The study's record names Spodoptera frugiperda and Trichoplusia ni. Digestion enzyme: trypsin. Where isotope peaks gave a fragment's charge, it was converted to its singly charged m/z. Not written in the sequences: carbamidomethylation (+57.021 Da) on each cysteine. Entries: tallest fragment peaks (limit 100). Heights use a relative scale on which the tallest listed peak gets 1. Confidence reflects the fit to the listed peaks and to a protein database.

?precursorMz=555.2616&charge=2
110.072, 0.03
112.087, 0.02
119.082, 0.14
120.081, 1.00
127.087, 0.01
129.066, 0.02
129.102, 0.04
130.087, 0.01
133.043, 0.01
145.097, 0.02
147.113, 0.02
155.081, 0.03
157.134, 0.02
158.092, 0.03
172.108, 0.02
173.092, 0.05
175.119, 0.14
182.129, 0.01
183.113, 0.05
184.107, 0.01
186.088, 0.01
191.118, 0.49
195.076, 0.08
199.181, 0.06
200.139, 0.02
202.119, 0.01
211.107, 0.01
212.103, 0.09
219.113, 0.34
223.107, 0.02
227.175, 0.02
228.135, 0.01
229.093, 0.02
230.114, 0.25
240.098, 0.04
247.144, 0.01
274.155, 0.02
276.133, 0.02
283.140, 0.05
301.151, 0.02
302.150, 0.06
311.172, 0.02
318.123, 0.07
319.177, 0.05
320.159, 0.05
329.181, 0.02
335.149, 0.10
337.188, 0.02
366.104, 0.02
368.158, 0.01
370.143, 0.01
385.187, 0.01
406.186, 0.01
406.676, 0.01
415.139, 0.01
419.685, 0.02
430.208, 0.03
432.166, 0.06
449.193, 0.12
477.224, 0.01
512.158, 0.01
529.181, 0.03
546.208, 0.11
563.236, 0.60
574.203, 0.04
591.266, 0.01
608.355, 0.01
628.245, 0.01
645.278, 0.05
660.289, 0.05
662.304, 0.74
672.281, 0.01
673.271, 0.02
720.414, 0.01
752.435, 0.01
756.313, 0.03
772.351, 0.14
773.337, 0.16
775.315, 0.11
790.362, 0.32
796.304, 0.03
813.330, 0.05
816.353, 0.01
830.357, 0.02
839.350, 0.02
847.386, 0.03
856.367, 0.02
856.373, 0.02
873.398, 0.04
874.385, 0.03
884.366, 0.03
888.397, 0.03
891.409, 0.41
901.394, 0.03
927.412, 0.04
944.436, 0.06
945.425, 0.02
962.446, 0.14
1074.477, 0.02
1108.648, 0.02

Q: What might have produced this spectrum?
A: FATQVNNCR (prob. 0.99)

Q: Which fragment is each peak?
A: 112.09: immonium R-NH3, 120.08: immonium F, 133.04: immonium C(cam), 145.10: internal-AT-CO, 155.08: internal-AT-H2O, 158.09: y1-NH3, 173.09: internal-AT, 175.12: y1, 191.12: a2, 200.14: internal-QV-CO, 202.12: internal-TQ-CO, 212.10: internal-TQ-H2O, 219.11: b2, 228.14: internal-QV, 229.09: internal-NN, 230.11: internal-TQ, 283.14: internal-ATQ-H2O, 301.15: internal-ATQ, 302.15: b3-H2O, 311.17: internal-TQV-H2O, 318.12: y2-NH3, 320.16: b3, 329.18: internal-TQV, 335.15: y2, 430.21: b4-H2O, 432.17: y3-NH3, 449.19: y3, 546.21: y4-NH3, 563.24: y4, 645.28: y5-NH3, 662.30: y5, 773.34: y6-NH3, 790.36: y6, 873.40: y7-H2O, 874.39: y7-NH3, 891.41: y7, 944.44: y8-H2O, 945.43: y8-NH3, 962.45: y8

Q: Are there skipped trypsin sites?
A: None.